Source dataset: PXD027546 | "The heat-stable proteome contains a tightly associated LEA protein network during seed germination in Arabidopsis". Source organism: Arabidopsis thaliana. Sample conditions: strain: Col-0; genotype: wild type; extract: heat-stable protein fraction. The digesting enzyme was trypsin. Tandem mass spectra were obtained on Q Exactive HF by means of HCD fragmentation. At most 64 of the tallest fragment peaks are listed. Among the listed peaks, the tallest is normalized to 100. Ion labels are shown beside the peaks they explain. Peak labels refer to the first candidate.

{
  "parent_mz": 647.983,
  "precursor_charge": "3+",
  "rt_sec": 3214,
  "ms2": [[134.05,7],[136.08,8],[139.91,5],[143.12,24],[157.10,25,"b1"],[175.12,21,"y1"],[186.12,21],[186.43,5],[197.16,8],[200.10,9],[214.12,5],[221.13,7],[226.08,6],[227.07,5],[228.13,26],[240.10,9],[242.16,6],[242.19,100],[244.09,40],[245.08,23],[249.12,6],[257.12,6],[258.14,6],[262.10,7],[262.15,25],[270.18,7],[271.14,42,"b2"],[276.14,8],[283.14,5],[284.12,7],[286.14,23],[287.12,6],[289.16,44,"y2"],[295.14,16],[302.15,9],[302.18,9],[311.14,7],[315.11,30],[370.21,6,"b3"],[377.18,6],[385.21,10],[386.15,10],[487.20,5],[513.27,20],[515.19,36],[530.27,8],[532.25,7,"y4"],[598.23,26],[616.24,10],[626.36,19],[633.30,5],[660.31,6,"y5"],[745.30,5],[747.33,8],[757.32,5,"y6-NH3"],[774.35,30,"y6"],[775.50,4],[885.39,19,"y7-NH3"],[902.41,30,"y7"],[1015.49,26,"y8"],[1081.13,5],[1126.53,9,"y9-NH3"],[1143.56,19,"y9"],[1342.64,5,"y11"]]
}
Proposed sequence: [Carbamyl]-INVETAQQLQNQQDNR
How sure: 85%
Next best: something else (15%)
PTMs: carbamylation on the N-terminus; Chemical formula: C77H128N28O31; Calculated monoisotopic mass: 1940.9300 Da; Matched intensity: 30%; Cleavages seen: 12 of 15; Protein: 12S seed storage protein CRB (CRB, P15456); Location: 223-238; Organism: Arabidopsis thaliana; Precursor neutral mass: 1940.927 Da